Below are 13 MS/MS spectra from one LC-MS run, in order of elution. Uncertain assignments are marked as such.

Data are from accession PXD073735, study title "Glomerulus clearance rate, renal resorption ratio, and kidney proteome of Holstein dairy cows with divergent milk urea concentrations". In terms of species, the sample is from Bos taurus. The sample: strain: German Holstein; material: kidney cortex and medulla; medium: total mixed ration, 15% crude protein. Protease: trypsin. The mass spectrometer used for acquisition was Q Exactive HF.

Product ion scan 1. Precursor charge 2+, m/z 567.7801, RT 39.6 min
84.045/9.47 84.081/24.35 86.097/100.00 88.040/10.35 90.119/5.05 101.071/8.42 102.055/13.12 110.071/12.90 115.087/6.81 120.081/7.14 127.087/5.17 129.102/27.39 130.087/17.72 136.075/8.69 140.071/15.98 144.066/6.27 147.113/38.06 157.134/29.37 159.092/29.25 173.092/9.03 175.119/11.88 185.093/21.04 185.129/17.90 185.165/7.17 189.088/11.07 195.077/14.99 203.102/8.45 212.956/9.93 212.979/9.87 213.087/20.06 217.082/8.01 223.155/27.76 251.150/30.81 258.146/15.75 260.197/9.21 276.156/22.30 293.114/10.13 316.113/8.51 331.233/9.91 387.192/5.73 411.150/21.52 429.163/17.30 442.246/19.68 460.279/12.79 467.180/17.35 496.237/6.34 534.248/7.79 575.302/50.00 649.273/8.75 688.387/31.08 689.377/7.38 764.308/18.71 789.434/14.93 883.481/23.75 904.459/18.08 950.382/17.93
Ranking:
1. ETDTLDEAIK (99%)
Explained intensity: 46%
Order not shown by the fragments: E1-T2
Peaks accounted for: 84.045 [imm E-H2O], 84.081 [imm K-NH3], 86.097 [imm L/I], 88.040 [imm D], 102.055 [a1], 129.102 [y1-H2O], 130.087 [y1-NH3], 147.113 [y1], 203.102 [a2], 213.087 [b2-H2O], 260.197 [y2], 316.113 [int(DEA)], 331.233 [y3], 429.163 [b4-H2O], 460.279 [y4], 575.302 [y5], 688.387 [y6], 789.434 [y7], 904.459 [y8]

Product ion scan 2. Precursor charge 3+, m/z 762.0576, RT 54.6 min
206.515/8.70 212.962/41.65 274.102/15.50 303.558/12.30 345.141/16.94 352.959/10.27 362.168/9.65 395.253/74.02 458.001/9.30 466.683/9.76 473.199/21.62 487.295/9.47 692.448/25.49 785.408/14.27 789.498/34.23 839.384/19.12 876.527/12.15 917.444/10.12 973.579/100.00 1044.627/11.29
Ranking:
1. ASDAQPSAASEGPAAPSPPPPLLR (90%)
Explained intensity: 69%
Order not shown by the fragments: A1-D3, P6-A14, P19-R24
Peaks accounted for: 274.102 [b3], 345.141 [b4], 395.253 [y7^2], 473.199 [b5], 487.295 [y9^2], 692.448 [y6], 789.498 [y7], 876.527 [y8], 973.579 [y9], 1044.627 [y10]

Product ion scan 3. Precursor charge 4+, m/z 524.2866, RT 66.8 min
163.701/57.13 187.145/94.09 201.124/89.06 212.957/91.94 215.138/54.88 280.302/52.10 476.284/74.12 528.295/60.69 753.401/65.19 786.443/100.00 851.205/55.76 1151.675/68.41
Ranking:
1. TLLGDGPVVADPTAPNVTVTR with an M+1 precursor (90%)
Explained intensity: 62%
Order not shown by the fragments: T1-L2, L3-V8, V9-D11, P12-A14, P15-V17, T18-R21
Peaks accounted for: 187.145 [a2], 201.124 [int(VT)], 215.138 [b2], 476.284 [y4], 528.295 [y10^2], 753.401 [b8], 786.443 [y7]

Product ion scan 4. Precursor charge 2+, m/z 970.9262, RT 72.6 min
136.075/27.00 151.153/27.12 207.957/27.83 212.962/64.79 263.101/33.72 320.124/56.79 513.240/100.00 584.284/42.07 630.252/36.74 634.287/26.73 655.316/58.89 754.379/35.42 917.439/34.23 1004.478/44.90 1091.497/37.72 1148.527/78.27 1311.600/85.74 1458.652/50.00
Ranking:
1. DFGYFYGSSYVAAPD(-18.01)GSR (50%)
2. DFGYFYGSSYVAAPDGS(-18.01)R (35%)
Peaks accounted for under the best match: 136.075 [imm Y], 263.101 [b2], 320.124 [b3], 513.240 [y5], 584.284 [y6], 630.252 [b5], 655.316 [y7], 754.379 [y8], 917.439 [y9], 1004.478 [y10], 1091.497 [y11], 1148.527 [y12], 1311.600 [y13], 1458.652 [y14]

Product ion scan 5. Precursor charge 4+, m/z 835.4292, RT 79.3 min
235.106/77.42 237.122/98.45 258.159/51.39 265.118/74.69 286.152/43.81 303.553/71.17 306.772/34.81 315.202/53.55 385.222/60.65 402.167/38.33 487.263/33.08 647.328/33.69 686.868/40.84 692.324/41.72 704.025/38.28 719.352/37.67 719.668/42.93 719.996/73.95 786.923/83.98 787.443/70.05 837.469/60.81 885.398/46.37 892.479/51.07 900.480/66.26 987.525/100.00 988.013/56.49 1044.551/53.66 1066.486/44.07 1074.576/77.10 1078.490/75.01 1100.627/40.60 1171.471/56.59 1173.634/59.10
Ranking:
1. TYETINPTDGSALC(+71.04)QVSLAQVSDVDKAVAAAK with an M+2 precursor (50%)
2. TYETINPTDGSALC(+71.04)Q(+0.98)VSLAQVSDVDKAVAAAK with an M+1 precursor (5%)
Peaks accounted for under the best match: 237.122 [a2], 265.118 [b2], 686.868 [y14^2], 786.923 [y16^2], 900.480 [y18^2], 987.525 [y19^2], 1074.576 [y11], 1173.634 [y12]

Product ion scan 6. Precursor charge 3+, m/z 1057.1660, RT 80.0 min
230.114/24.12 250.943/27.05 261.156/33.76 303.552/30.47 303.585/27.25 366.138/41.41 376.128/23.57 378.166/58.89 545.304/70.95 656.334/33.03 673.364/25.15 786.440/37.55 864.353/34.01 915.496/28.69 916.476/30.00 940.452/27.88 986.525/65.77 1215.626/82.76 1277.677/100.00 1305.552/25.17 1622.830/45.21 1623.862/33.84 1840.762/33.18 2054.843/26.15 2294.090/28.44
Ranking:
1. SNC(+71.04)ISEEERDAYEELLTQAEIQGNINK with an M+2 precursor (90%)
Explained intensity: 45%
Order not shown by the fragments: S1-C3, I4-A11, Y12-L16, T17-Q18, G23-I25, N26-K27
Peaks accounted for: 230.114 [int(TQ)], 261.156 [y2], 376.128 [b3], 545.304 [y5], 656.334 [y6-NH3], 673.364 [y6], 786.440 [y7], 915.496 [y8], 986.525 [y9], 1215.626 [y11], 1305.552 [b11]

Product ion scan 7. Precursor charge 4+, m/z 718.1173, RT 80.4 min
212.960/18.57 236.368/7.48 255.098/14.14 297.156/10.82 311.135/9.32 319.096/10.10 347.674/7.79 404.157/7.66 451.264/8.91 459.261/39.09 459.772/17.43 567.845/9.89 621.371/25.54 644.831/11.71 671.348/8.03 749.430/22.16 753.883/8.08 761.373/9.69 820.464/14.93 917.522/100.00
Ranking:
1. GMEPGSSPLTTHVLDTASGLPAQGLYLR with an M+1 precursor (60%)
Peaks accounted for: 297.156 [int(PAQ)], 451.264 [y3], 459.261 [y8^2], 621.371 [y5], 749.430 [y6], 820.464 [y7], 917.522 [y8]

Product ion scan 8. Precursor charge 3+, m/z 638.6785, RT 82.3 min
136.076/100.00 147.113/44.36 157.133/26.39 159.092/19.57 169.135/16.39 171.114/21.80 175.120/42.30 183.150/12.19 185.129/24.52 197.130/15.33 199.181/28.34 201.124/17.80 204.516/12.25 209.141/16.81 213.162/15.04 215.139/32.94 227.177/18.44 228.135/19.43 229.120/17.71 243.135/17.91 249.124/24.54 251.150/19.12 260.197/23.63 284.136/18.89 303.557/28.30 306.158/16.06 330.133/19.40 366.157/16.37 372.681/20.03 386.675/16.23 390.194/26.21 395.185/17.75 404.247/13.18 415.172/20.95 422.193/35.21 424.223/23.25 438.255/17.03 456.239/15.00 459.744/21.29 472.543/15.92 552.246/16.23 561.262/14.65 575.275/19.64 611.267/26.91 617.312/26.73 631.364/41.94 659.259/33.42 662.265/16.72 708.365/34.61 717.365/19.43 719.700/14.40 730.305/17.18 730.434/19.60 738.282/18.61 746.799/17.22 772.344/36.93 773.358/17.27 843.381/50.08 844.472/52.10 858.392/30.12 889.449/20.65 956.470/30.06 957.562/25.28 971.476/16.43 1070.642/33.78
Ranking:
1. YHNPM(+15.99)IALLNVELELK with an M+1 precursor (95%)
Explained intensity: 37%
Order not shown by the fragments: Y1-N3, P4-M5, E12-E14
Peaks accounted for: 136.076 [imm Y], 147.113 [y1], 260.197 [y2], 330.133 [b5^2], 386.675 [b6^2], 415.172 [b3], 422.193 [b7^2], 631.364 [y5], 659.259 [b5], 730.434 [y6], 772.344 [b6], 843.381 [b7], 844.472 [y7], 956.470 [b8], 957.562 [y8], 1070.642 [y9]

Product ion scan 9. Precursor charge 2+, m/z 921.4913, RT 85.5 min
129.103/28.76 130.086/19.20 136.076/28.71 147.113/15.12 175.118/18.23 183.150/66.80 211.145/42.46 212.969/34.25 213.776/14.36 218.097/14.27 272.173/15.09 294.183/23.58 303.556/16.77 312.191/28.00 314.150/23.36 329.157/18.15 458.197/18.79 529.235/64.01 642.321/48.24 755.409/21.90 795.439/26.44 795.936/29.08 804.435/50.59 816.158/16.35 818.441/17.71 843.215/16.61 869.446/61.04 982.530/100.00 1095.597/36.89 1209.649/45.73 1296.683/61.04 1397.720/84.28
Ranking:
1. FSPLTSNLINLLAEN(-17.03)GR (75%)
Peaks accounted for: 175.118 [y1], 183.150 [int(PL-CO)], 211.145 [int(PL)], 294.183 [int(PLT-H2O)], 312.191 [int(PLT)], 314.150 [b3-H2O], 329.157 [y3], 458.197 [y4], 529.235 [y5], 642.321 [y6], 755.409 [y7], 795.439 [y15-H2O^2], 795.936 [y15-NH3^2], 804.435 [y15^2], 869.446 [y8], 982.530 [y9], 1095.597 [y10], 1209.649 [y11], 1296.683 [y12], 1397.720 [y13]

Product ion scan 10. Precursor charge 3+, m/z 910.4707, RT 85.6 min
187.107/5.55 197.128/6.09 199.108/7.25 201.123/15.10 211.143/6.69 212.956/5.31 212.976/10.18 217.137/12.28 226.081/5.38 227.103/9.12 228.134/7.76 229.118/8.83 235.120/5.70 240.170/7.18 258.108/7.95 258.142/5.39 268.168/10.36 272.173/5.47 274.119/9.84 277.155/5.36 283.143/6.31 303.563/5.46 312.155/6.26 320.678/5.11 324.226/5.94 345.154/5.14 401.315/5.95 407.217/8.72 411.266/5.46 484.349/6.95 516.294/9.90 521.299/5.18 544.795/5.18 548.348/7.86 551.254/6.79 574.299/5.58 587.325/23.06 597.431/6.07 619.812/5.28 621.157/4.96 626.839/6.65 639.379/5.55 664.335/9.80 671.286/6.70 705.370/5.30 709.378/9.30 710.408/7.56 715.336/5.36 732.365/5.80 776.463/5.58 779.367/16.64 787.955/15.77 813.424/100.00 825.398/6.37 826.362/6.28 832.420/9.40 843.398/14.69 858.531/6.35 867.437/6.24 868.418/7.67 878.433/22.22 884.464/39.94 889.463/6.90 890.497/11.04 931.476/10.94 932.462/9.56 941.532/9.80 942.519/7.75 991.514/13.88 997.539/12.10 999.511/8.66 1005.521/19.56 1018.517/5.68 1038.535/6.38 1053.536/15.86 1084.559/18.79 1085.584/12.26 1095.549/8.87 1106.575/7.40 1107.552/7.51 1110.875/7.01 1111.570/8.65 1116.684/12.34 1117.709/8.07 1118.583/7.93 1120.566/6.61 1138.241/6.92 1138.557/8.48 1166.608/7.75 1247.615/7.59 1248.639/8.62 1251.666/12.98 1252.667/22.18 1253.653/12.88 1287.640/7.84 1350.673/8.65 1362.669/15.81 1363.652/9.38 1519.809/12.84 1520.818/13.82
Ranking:
1. SWAQELGAPILSIDYSLAPEAPFPR with an M+1 precursor (99%)
Explained intensity: 32%
Order not shown by the fragments: S1-W2, Q4-L6, G7-A8, P9-I10, D14-Y15, P19-E20, P22-F23, P24-R25
Peaks accounted for: 272.173 [y2], 274.119 [b2], 324.226 [int(PIL)], 345.154 [b3], 407.217 [y7^2], 516.294 [y4], 587.325 [y5], 715.336 [b6], 813.424 [y7], 825.398 [b8-H2O], 826.362 [b8-NH3], 843.398 [b8], 867.437 [y8-NH3], 884.464 [y8], 997.539 [y9], 1053.536 [b10], 1084.559 [y10], 1166.608 [b11], 1253.653 [b12], 1362.669 [y12]

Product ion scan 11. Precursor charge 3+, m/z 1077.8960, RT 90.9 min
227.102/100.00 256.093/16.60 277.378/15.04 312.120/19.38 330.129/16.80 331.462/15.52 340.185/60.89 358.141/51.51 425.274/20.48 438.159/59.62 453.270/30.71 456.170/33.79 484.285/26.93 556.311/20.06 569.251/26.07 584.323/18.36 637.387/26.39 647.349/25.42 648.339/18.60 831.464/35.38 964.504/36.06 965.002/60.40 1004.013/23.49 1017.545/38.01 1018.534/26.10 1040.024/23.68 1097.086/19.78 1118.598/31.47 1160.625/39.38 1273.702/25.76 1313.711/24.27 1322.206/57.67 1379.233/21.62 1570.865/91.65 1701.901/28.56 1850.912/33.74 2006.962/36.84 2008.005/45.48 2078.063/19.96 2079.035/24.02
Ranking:
1. EAEGSLPELLLAGVDTTSNTLTWALYHLSK with an M+2 precursor (90%)
Explained intensity: 41%
Order not shown by the fragments: E1-E3, G4-L6, E8-L11, G13-V14, D15-L21, A24-L25, H27-K30
Peaks accounted for: 312.120 [b3-H2O], 330.129 [b3], 340.185 [int(LPE)], 453.270 [int(LPEL)], 456.170 [b5-H2O], 484.285 [y4], 569.251 [b6-H2O], 637.387 [int(PELLLA)], 647.349 [y5], 831.464 [y7], 1004.013 [y18^2], 1017.545 [y8], 1118.598 [y9], 1273.702 [y23^2], 1313.711 [y24-NH3^2], 1322.206 [y24^2], 1850.912 [y16], 2078.063 [y19]

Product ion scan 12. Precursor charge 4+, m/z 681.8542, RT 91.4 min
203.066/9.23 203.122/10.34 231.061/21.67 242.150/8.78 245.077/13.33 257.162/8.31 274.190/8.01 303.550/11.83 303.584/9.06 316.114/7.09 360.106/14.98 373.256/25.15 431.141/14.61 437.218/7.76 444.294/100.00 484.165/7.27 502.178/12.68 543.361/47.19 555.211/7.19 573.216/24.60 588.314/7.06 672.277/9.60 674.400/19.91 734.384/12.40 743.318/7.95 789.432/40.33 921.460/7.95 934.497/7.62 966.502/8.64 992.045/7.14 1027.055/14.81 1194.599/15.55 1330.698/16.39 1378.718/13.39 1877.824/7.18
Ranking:
1. DDEAAAVALSSLIHALDELDMVAVVR with an M+1 precursor (99%)
Explained intensity: 79%
Order not shown by the fragments: S10-I13, A15-L19, V25-R26
Peaks accounted for: 203.066 [a2], 231.061 [b2], 242.150 [int(AAV)], 245.077 [int(DE)], 257.162 [y2-NH3], 274.190 [y2], 316.114 [int(DEA)], 360.106 [b3], 373.256 [y3], 431.141 [b4], 444.294 [y4], 484.165 [b5-H2O], 502.178 [b5], 543.361 [y5], 555.211 [b6-H2O], 573.216 [b6], 672.277 [b7], 674.400 [y6], 734.384 [y13^2], 743.318 [b8], 789.432 [y7], 934.497 [y17^2], 1330.698 [y12]

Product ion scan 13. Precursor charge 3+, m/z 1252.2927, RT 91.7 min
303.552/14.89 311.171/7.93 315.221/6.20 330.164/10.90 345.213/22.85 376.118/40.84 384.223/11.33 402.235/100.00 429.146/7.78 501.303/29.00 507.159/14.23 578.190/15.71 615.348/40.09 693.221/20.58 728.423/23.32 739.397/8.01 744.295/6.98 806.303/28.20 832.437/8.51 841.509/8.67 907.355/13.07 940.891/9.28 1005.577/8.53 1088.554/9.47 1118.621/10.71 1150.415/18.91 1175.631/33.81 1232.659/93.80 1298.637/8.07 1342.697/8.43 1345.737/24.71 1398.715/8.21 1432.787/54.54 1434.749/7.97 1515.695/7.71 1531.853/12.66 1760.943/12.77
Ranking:
1. DMEMADITNESTIISELVQTVSLGGNYLLNVGPTK with an M+2 precursor (95%)
Explained intensity: 81%
Order not shown by the fragments: D1-E3, N9-V18, Q19-T20, N26-Y27, P33-K35
Peaks accounted for: 330.164 [int(DIT)], 345.213 [y3], 376.118 [b3], 384.223 [y4-H2O], 402.235 [y4], 501.303 [y5], 507.159 [b4], 578.190 [b5], 615.348 [y6], 693.221 [b6], 728.423 [y7], 806.303 [b7], 841.509 [y8], 907.355 [b8], 1118.621 [y10], 1175.631 [y11], 1232.659 [y12], 1345.737 [y13], 1432.787 [y14], 1531.853 [y15], 1760.943 [y17]